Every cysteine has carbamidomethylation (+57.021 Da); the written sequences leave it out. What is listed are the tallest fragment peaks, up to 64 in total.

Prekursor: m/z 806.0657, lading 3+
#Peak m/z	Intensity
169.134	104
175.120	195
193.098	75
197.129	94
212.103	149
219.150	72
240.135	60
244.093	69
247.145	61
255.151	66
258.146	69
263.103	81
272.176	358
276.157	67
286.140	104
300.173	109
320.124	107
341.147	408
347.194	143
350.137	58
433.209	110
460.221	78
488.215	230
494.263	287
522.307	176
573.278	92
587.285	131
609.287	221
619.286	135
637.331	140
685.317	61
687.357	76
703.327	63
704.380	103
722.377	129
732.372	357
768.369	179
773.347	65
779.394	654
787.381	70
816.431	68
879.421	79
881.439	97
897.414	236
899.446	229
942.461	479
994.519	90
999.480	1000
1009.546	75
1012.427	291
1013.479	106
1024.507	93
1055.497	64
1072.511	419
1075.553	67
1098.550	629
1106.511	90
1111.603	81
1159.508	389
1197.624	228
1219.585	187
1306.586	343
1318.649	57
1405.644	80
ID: WIGFDIPNEFVVGYGLDFAEK
Confidence: very strong
Other contenders: n/a
Modified residues: none
Formula: C117H162N24O32
Calculated mass: 2415.1787 Da
Share of listed intensity explained: 64%
Source protein: Hypoxanthine phosphoribosyltransferase (hpt, A0ABY3Z0T1)
Taxon: Streptomyces rimosus
Annotated peaks: int PN = 212.103 | int FV-CO = 219.150 | int NE = 244.093 | int FV = 247.145 | y2-H2O = 258.146 | int FD = 263.103 | a2 = 272.176 | y2 = 276.157 | int GLD = 286.140 | b2 = 300.173 | int GFD = 320.124 | int PNE = 341.147 | y3 = 347.194 | int IGFD = 433.209 | int PNEF = 488.215 | y4 = 494.263 | int PNEFV = 587.285 | y5 = 609.287 | b5 = 619.286 | a6 = 704.380 | y6 = 722.377 | b6 = 732.372 | y7 = 779.394 | y8 = 942.461 | y9 = 999.480 | b9-NH3 = 1055.497 | b9 = 1072.511 | y10 = 1098.550 | y11 = 1197.624 | b10 = 1219.585 | b11 = 1318.649

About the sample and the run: This sample is of Streptomyces rimosus subsp. rimosus origin. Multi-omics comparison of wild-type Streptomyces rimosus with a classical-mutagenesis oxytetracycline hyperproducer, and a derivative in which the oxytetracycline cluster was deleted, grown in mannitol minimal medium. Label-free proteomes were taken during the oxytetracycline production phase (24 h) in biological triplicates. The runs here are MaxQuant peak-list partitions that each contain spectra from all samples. The sample: material: cells. Proteins were digested with trypsin. Spectrometer: Q Exactive HF. These are deconvoluted peaks, so an ion of higher charge, the precursor included, can appear at its 1+ m/z.